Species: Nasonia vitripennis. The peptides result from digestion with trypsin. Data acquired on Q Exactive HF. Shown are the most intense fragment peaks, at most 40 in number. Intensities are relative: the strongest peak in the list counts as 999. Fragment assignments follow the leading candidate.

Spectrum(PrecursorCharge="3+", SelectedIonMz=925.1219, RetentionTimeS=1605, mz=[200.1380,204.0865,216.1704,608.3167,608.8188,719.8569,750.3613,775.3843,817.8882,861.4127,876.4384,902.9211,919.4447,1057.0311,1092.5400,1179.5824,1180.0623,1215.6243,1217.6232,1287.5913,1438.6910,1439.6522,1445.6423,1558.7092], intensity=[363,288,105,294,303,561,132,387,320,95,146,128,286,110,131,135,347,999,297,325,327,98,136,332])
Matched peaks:
775.3843	y8+
876.4384	y9+ +T
1215.6243	y12+ +PNK
608.3167	y12++
1057.0311	y21++
1092.5400	y22++ +A
1179.5824	y24++ +SS
1287.5913	y26++ +SE
200.1380	b2+ +AK
1445.6423	b15+
1558.7092	b16+ +I
919.4447	precursor-NH3+++
608.8188	y12++ M+1
Proposed peptide: AKSESSASTTSSSSFIPNKTPATNGSTK - highly likely, 90%
Chemical formula: C114H189N33O47
Share of listed intensity explained: 59%
Cleavages seen: 8 of 27
From protein: RanBD1 domain-containing protein (100121592, A0A7M7G6J7)
Residues: 86-113
Protein's organism: Nasonia vitripennis